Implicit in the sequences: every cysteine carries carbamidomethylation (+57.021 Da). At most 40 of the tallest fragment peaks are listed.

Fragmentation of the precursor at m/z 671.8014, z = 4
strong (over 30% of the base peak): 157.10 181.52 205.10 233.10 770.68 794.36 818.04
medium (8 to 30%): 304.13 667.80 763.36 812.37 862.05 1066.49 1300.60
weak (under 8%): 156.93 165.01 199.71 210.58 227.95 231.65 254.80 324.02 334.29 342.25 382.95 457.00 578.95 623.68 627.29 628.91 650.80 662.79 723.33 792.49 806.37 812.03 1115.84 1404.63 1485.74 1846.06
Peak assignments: a(2) (205.10), b(2) (233.10), b(3) (304.13), y(13)++ (650.80), y(15)++ (763.36), y(24)+++ (770.68), y(25)+++ (794.36), y(26)+++ (818.04), y(11) (1066.49), y(13) (1300.60)
Leading candidate: TMAAGSSGSGHSQPQPHGSSTWGSAASR, probability 0.60 or something unlisted, probability 0.40

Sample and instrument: The sample comes from Chlamydomonas reinhardtii. Conditions of this sample: strain: CC-4422 (dhc1b-3, mt+); genotype: dhc1b-3 temperature-sensitive dynein-2 heavy chain mutant; material: cilia; treatment: 34 °C for 10 hours, in situ DSSO cross-linking; medium: Tris-acetate-phosphate (TAP); extract: DSSO cross-linked peptides, size exclusion chromatography fraction; fraction: SEC C4. Protein cleavage by trypsin. Mass spectrometer: Orbitrap Eclipse.